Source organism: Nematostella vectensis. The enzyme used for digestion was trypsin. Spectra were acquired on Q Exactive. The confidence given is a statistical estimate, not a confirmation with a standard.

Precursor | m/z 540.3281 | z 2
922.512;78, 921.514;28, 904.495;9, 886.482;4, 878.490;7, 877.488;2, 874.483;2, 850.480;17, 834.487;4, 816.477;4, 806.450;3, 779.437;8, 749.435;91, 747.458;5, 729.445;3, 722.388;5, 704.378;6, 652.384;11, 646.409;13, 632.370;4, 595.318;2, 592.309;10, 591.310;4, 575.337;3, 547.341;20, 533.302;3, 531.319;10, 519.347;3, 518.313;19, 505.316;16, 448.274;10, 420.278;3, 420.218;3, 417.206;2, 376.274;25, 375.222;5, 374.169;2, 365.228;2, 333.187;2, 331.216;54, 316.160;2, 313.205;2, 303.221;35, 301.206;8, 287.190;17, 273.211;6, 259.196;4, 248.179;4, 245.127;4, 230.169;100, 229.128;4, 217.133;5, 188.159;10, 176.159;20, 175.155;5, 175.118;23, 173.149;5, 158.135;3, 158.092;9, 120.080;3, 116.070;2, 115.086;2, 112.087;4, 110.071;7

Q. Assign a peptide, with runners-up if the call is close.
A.
1) (tmt)-AFVVTSAR (90%)

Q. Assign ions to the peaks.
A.
  112.09 immonium R-NH3
  120.08 immonium F
  158.09 y1-NH3
  175.12 y1
  229.13 y2-NH3
  230.17 whole tag
  273.21 a1
  301.21 b1
  316.16 y3-NH3
  333.19 y3
  417.21 y4-NH3
  420.28 a2
  448.27 b2
  519.35 a3
  531.32 precursor-H2O²⁺
  533.30 y5
  547.34 b3
  632.37 y6
  646.41 b4
  729.45 b5-H2O
  747.46 b5
  779.44 y7
  816.48 b6-H2O
  834.49 b6

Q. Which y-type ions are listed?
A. y1, y3, y5, y6 and y7.